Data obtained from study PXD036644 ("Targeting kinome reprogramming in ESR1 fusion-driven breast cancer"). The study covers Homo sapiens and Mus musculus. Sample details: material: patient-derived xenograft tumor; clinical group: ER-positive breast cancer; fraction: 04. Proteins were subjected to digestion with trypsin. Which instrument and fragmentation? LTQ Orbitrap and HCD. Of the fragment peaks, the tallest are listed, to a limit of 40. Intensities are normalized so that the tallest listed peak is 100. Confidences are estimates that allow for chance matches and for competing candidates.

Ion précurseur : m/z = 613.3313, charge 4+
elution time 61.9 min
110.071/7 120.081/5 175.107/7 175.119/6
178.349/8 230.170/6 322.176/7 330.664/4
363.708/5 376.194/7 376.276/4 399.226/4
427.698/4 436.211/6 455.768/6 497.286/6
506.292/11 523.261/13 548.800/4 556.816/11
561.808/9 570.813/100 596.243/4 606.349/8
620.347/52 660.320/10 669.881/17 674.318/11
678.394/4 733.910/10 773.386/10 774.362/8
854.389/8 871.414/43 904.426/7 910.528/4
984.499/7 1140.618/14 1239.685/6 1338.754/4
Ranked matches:
  [TMT6plex]-RNPEAITEVVQLPNHFSNR (confidence 0.99)
PTMs: a TMT 6/10/11-plex tag on the N-terminus
Chemical formula: C104[13C]4H173N32[15N]O32
Calculated mass: 2449.3029 Da
Precursor error: -2.8 ppm
Bond coverage: 14 of 18
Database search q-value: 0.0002
Protein: Stanniocalcin-1 (STC1, P52823)
Order not shown by the fragments: R1-E4, S17-N18
Annotated peaks:
y1	175.119
y3	376.194
y4	523.261
y5	660.320
y5²⁺	330.664
y6	774.362
y7	871.414
y7²⁺	436.211
y8	984.499
b4²⁺	363.708
b5²⁺	399.226
b6	910.528
b6²⁺	455.768
b7²⁺	506.292
b8	1140.618
b8²⁺	570.813
b9	1239.685
b9²⁺	620.347
b10	1338.754
b10²⁺	669.881
b11²⁺	733.910
y7-NH3	854.389
y7-NH3²⁺	427.698
b7-H2O²⁺	497.286
b8-H2O²⁺	561.808
immonium H	110.071
immonium F	120.081
intact tag	230.170